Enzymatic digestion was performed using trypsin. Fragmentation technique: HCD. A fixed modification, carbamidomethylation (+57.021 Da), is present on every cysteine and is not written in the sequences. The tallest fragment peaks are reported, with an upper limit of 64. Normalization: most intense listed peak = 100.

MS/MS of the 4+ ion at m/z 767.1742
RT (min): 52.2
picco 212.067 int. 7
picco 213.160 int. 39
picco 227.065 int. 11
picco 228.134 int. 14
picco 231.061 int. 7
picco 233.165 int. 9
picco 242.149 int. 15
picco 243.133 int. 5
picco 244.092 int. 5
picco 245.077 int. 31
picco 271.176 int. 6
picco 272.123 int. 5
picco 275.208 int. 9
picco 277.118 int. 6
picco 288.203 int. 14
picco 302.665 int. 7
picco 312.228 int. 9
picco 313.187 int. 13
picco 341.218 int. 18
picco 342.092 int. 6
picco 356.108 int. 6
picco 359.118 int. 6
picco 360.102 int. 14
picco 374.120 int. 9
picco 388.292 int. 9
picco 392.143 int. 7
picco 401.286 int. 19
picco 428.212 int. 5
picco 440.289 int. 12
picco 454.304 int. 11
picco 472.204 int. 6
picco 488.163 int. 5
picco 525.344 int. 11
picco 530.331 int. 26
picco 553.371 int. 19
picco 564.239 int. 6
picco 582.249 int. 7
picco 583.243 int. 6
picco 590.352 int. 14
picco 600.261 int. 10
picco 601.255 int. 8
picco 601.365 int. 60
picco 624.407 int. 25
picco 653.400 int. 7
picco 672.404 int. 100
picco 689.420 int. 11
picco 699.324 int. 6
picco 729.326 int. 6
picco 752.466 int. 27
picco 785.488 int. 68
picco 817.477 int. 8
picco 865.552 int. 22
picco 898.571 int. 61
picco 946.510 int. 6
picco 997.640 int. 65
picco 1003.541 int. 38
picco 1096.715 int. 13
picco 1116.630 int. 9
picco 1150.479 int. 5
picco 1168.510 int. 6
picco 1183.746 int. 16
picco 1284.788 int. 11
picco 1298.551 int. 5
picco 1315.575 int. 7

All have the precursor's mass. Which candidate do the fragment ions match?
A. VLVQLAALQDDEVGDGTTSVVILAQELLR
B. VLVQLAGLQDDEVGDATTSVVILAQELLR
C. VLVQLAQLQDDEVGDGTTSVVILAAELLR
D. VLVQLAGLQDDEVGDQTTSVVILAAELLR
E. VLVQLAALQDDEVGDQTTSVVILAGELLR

Best fit: C
Compare the matched b and y ions: 8 for A, 8 for B, 18 for C, 16 for D and 8 for E.

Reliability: confident
Annotated peaks:
| m/z | ion |
|---|---|
| 288.20 | y2 |
| 401.29 | y3 |
| 530.33 | y4 |
| 601.37 | y5 |
| 672.40 | y6 |
| 785.49 | y7 |
| 898.57 | y8 |
| 997.64 | y9 |
| 1096.72 | y10 |
| 1183.75 | y11 |
| 1284.79 | y12 |
| 213.16 | b2 |
| 312.23 | b3 |
| 440.29 | b4 |
| 553.37 | b5 |
| 624.41 | b6 |
| 752.47 | b7 |
| 865.55 | b8 |
| 271.18 | y2-NH3 |
| 227.07 | internal DE-H2O |
| 228.13 | internal VQ |
| 231.06 | internal DD |
| 242.15 | internal QL |
| 243.13 | internal EL |
| 244.09 | internal QD |
| 245.08 | internal DE |
| 272.12 | internal VGD |
| 313.19 | internal QLA |
| 341.22 | internal LVQ |
| 342.09 | internal DDE-H2O |
| 359.12 | internal QDD |
| 360.10 | internal DDE |
| 454.30 | internal LVQL |
| 472.20 | internal LQDD |
| 488.16 | internal QDDE |